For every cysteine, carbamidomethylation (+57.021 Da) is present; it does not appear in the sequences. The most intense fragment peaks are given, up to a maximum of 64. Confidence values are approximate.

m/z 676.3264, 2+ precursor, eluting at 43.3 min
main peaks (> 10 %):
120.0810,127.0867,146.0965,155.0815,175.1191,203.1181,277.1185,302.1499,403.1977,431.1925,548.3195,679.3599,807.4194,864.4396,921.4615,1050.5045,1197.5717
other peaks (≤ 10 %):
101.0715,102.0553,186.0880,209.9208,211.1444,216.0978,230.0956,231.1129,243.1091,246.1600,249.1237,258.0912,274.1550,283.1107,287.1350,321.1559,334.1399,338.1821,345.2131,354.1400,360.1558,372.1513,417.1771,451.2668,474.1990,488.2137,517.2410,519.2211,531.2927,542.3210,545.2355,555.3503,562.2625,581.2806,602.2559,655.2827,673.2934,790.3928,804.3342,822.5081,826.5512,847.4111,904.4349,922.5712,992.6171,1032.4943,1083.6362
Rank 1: (+26.02)-AGFEGGQMPLYR
ID confidence: 0.90
PTMs: an acetaldehyde adduct on the N-terminus
Error: -0.6 ppm
Protein: Large ribosomal subunit protein uL15 (rplO, P73303)
Residues: 48-59
Protein's organism: Synechocystis sp.
Observed mass: 1350.638 Da
Explained peaks: 175.1191 = y1+, 338.1821 = y2+, 451.2668 = y3+, 548.3195 = y4+, 679.3599 = y5+, 807.4194 = y6+, 864.4396 = y7+, 921.4615 = y8+, 1050.5045 = y9+, 1197.5717 = y10+, 155.0815 = b2+, 302.1499 = b3+, 431.1925 = b4+, 488.2137 = b5+, 545.2355 = b6+, 673.2934 = b7+, 804.3342 = b8+, 321.1559 = y2-NH3+, 531.2927 = y4-NH3+, 790.3928 = y6-NH3+, 847.4111 = y7-NH3+, 904.4349 = y8-NH3+, 1032.4943 = y9-H2O+, 517.2410 = y9-NH3++, 655.2827 = b7-H2O+, 127.0867 = a2+, 274.1550 = a3+, 403.1977 = a4+, 186.0880 = internal-GQ, 211.1444 = internal-PL, 243.1091 = internal-GGQ, 249.1237 = internal-FE-CO, 277.1185 = internal-FE, 334.1399 = internal-GFE, 372.1513 = internal-EGGQ, 101.0715 = Q immonium, 102.0553 = E immonium, 120.0810 = F immonium

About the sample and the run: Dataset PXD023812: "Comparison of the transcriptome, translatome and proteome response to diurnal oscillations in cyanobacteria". Organism of origin: Synechocystis sp. PCC 6803 substr. GT-I. Experimental condition: strain: PCC 6803 substrain GT-I; material: cells; medium: BG-11; setting: turbidostat photobioreactor, artificial day-night light regime, 7% CO2. Digestion: trypsin. Fragmentation: HCD; instrument: Q Exactive HF.